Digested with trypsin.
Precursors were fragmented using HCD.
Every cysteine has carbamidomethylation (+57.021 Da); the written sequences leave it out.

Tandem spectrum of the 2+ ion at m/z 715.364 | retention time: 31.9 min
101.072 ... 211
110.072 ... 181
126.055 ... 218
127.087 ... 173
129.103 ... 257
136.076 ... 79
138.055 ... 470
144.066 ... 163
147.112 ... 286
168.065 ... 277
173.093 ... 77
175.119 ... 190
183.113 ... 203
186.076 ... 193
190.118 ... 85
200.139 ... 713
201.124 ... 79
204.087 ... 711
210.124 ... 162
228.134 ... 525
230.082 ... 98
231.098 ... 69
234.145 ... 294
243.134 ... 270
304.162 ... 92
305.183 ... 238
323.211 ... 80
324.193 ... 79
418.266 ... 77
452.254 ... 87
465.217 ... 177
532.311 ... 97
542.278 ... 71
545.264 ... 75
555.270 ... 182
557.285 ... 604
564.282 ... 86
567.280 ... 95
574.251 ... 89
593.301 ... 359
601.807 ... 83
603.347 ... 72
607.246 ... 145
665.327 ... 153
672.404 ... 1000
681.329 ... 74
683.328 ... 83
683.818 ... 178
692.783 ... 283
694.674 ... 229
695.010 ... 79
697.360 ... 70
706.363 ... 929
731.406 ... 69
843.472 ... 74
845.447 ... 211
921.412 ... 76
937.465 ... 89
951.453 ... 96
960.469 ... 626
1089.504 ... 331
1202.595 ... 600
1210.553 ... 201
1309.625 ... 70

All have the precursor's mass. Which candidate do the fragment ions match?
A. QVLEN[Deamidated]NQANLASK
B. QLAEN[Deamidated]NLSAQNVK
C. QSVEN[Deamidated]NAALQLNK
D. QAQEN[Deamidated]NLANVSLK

A, namely QVLEN[Deamidated]NQANLASK.

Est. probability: 0.85
Peak annotations: a_1 (101.072); y_1-H2O (129.103); y_1 (147.112); a_2 (200.139); b_2-H2O (210.124); b_2 (228.134); y_2 (234.145); int(LE) (243.134); y_3 (305.183); b_3-H2O (323.211); b_3-NH3 (324.193); y_4 (418.266); b_4-H2O (452.254); y_5 (532.311); y_10++ (545.264); b_5-H2O (567.280); y_11-NH3++ (593.301); y_11++ (601.807); y_6 (603.347); b_6-H2O (681.329); prec-H2O++ (706.363); y_7 (731.406); y_8 (845.447); y_9 (960.469); y_10 (1089.504); y_11 (1202.595)